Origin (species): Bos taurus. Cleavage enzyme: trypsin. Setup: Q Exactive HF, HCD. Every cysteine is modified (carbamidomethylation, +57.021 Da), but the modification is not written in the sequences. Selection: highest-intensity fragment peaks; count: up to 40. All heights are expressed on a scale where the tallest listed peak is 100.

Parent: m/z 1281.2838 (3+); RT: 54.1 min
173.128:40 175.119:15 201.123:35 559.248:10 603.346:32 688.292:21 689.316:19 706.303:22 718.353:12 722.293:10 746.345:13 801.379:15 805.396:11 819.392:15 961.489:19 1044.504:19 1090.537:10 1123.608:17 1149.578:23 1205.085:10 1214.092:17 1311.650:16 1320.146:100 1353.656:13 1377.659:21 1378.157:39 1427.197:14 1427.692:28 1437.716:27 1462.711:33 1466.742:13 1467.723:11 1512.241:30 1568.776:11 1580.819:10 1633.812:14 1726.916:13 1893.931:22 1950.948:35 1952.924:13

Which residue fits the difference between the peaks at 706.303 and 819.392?
The step is 113.089; leucine or isoleucine (L/I) has residue mass 113.084 and matches it.

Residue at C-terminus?
R, arginine.

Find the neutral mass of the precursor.
A neutral mass of 3840.830 Da follows from (m/z − 1.00728) × 3.

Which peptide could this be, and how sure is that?
1) TVMSSAEIVAVDPDEPIHGPPFDFSLEGVSDSEVLR (prob. 99%)

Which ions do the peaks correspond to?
{"175.119": "y1", "603.346": "y5", "805.396": "y7", "961.489": "y9", "1090.537": "y10", "1437.716": "y13", "1893.931": "y17", "1950.948": "y18", "1044.504": "y19++", "1149.578": "y21++", "1214.092": "y22++", "1377.659": "y25++", "1427.197": "y26++", "1462.711": "y27++", "1512.241": "y28++", "1568.776": "y29++", "201.123": "b2", "706.303": "b7", "819.392": "b8", "1320.146": "b25++", "1205.085": "y22-H2O++", "559.248": "b6-H2O", "688.292": "b7-H2O", "801.379": "b8-H2O", "173.128": "a2", "1378.157": "y25++ M+1", "1427.692": "y26++ M+1"}

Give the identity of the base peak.
The m/z 1320.146 peak is b25++, meaning the first 25 residues (TVMSSAEIVAVDPDEPIHGPPFDFS), charge 2+.

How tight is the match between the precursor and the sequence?
The deviation from the calculated m/z of 1281.2874 is -2.8 ppm.